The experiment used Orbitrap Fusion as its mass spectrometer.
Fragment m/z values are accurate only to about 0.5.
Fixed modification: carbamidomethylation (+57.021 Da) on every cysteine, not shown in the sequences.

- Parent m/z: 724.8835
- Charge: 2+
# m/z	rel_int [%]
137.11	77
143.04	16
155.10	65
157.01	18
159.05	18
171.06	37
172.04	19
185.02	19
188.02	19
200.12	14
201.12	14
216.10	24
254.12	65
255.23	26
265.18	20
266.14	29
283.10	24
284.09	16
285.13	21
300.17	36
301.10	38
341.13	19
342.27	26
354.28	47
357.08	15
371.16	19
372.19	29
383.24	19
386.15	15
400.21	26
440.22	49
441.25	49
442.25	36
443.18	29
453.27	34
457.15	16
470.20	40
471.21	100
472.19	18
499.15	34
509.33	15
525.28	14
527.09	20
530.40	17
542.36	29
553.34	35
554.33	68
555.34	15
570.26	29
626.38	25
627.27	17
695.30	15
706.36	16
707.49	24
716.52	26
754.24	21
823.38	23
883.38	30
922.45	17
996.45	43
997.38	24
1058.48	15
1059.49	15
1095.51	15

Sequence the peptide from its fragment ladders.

Precursor record: m/z 724.8835 | charge 2+ | neutral mass 1447.752 Da.

y series | from C-terminus | start H2O + H+ (19.018):
y? 155.10: +136.08 = a stretch of undetermined residues
y? 283.10: +128.00 = K/Q
y? 354.28: +71.18 = A
y? 453.27: +98.99 = V
y? 695.30: +242.03 = possibly E + L/I, or K/Q + N
y? 823.38: +128.08 = K/Q
y? 922.45: +99.07 = V
Spacing between the final y ion and MH+: 526.31 = a stretch of undetermined residues

b series (read from the N-terminus; start 1.007, a proton):
b2 216.10: +215.09 = possibly K/Q + S, or N + T
b? 527.09: +310.99 = a stretch of undetermined residues
b? 626.38: +99.29 = V
b? 754.24: +127.86 = K/Q
b? 883.38: +129.14 = E
b? 996.45: +113.07 = L/I
b? 1095.51: +99.06 = V
MH+ less water exceeds the last b ion by 335.24, corresponding to a stretch of undetermined residues

That gives <215.09><310.99>V(K/Q)ELVA(K/Q)<136.08>; these steps do not settle the rest. L = Leu or Ile.

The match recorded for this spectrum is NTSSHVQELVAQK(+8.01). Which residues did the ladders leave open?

- NT: calculated 215.091, observed 215.09
- SSH: calculated 311.123, observed 310.99
- K(+8.01): calculated 136.109, observed 136.08
Calculated mass 1447.751 Da; observed 1447.752 Da.

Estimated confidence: firm, 99%
Peak annotations:
| m/z | ion |
|---|---|
| 137.11 | y1-H2O |
| 155.10 | y1 |
| 354.28 | y3 |
| 996.45 | b9 |
| 453.27 | y4 |
| 883.38 | b8 |
| 266.14 | y2-NH3 |
| 372.19 | b4-H2O |
| 626.38 | b6 |
| 283.10 | y2 |
| 997.38 | b9 isotope |
| 216.10 | b2 |
| 823.38 | y7 |
| 285.13 | b3-H2O |
| 754.24 | b7 |
| 527.09 | b5 |
| 265.18 | y2-H2O |
| 188.02 | a2 |
| 530.40 | y9^2 |
| 922.45 | y8 |
| 1095.51 | b10 |
| 695.30 | y6 |